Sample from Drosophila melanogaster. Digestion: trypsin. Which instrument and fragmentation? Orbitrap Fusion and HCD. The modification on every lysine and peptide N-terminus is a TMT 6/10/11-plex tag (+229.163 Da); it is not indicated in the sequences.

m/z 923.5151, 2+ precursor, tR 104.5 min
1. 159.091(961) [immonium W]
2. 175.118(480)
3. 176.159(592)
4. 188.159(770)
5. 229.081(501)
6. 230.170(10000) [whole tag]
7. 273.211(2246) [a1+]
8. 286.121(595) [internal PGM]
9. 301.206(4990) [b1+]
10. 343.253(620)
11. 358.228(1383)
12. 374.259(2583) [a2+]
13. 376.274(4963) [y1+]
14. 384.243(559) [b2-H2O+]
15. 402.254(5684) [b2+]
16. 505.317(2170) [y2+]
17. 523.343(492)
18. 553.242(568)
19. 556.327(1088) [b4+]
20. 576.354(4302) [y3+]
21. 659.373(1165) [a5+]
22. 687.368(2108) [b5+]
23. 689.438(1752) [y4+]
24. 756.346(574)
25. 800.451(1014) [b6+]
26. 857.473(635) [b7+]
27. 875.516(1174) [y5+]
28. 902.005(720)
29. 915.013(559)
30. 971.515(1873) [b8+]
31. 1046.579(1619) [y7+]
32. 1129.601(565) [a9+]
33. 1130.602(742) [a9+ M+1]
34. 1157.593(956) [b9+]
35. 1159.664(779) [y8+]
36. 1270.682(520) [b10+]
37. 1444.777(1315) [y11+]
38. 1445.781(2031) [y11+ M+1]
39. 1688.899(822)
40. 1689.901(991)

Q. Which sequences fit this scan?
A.
1. ATPGMLGNWIAEK	firm

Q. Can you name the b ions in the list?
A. b1, b2, b4, b5, b6, b7, b8, b9 and b10.

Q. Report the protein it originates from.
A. Phosphoenolpyruvate carboxykinase [GTP] (Pepck2, Q7JXB5), residues 125 to 137.

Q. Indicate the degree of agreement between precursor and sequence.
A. The theoretical m/z is 923.5185, which gives an error of -3.7 ppm.

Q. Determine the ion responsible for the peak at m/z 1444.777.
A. Peak m/z 1444.777 -> y11+: the last 11 residues (PGMLGNWIAEK), charge 1+.